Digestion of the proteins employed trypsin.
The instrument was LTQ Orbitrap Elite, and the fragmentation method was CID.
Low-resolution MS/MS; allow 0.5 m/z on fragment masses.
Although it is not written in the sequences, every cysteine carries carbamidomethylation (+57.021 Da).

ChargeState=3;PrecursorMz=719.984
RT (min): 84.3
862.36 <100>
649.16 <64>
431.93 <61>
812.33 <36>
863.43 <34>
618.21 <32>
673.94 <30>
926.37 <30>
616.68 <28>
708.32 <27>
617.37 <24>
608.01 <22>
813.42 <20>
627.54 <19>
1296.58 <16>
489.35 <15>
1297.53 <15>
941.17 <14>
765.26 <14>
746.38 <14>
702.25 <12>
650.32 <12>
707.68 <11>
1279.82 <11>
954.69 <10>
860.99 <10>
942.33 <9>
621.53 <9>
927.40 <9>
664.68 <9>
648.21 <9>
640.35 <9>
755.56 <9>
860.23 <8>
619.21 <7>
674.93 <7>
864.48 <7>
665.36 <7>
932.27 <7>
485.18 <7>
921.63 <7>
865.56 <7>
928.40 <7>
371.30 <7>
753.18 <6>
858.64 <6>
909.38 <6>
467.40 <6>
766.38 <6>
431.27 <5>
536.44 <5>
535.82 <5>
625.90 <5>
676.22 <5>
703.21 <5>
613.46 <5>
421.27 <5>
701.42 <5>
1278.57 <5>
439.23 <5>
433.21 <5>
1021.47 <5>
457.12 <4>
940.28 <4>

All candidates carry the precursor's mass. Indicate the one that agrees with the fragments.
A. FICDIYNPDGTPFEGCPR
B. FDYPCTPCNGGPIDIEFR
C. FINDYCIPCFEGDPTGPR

A fits best. Count of matched b and y ions: 14 for A, 0 for B and 4 for C.

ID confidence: almost certain
Interpreted peaks: b3 421.27; y4 489.35; y11^2 616.68; y5 618.21; y5+i 619.21; b11^2 or b5 649.16; y12^2 673.94; y13-H2O^2 746.38; y13^2 755.56; y6 765.26; y6+i 766.38; b6 812.33; b6+i 813.42; y7 862.36; y7+i 863.43; b7-NH3 909.38; b7 926.37; b7+i 927.40; b11-H2O 1278.57; b11 1296.58; b11+i 1297.53